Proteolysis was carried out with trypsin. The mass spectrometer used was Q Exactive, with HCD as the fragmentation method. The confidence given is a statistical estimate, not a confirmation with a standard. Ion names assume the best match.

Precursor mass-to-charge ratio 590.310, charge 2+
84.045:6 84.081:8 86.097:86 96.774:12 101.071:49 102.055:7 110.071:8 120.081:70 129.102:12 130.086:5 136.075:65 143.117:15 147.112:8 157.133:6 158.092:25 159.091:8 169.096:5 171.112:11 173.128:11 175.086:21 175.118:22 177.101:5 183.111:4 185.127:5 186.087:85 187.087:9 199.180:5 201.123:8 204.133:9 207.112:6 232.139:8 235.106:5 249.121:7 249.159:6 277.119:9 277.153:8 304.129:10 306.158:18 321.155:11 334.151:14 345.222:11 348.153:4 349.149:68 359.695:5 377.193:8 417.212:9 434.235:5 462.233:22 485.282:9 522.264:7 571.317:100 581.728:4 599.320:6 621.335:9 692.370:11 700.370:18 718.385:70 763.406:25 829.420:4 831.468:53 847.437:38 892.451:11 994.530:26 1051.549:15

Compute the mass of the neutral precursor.
It comes to 1178.605 Da, via (m/z − 1.00728) × 2.

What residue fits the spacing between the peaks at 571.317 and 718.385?
Observed difference: 147.068. Matching residue: phenylalanine (F). Residue mass: 147.068.

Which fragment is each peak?
- y1, 175.118
- y2, 232.139
- y3, 345.222
- y5, 571.317
- y6, 718.385
- y6^2, 359.695
- y7, 831.468
- y8, 994.530
- y9, 1051.549
- b2, 186.087
- b3, 349.149
- b4, 462.233
- y6-18, 700.370
- a1, 101.071
- a2, 158.092
- a3, 321.155
- a4, 434.235
- int IG-28, 143.117
- int IG, 171.112
- int YL-28, 249.159
- int YL, 277.153
- imm(E-18), 84.045
- imm(L/I), 86.097
- imm(E), 102.055
- imm(F), 120.081
- imm(Y), 136.075

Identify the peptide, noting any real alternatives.
[Carbamidomethyl]-AGYLFPEIGR
Assignment confidence: 90%
Close rivals: none

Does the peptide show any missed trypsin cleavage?
Zero missed sites.

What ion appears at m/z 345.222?
The peak at m/z 345.222 is the ion y3, which here means the last 3 residues (IGR), charge 1+.

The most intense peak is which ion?
m/z 571.317 is identified as y5, representing the last 5 residues (PEIGR), charge 1+.